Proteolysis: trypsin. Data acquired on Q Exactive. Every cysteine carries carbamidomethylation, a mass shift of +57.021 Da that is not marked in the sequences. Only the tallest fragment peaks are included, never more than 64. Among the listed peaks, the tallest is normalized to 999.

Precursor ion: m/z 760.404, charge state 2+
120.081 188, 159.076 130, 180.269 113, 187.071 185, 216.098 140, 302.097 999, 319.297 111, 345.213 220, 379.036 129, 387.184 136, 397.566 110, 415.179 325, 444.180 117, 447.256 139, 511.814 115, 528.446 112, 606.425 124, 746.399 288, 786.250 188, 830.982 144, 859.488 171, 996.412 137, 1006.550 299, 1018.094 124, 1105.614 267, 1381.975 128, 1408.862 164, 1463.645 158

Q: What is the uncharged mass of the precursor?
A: M = (m/z − 1.00728) × 2 = 1518.793 Da.

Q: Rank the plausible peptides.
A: DADLVFISVNTPTK [99%]

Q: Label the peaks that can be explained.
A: imm. F at 120.081, a(2) at 159.076, b(2) at 187.071, int(NT) at 216.098, b(3) at 302.097, y(3) at 345.213, a(4) at 387.184, b(4) at 415.179, int(VFIS) at 447.256, y(7) at 746.399, y(8) at 859.488, y(9) at 1006.550, y(10) at 1105.614

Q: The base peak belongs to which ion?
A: What appears at m/z 302.097 is b(3), namely the first 3 residues (DAD), charge 1+.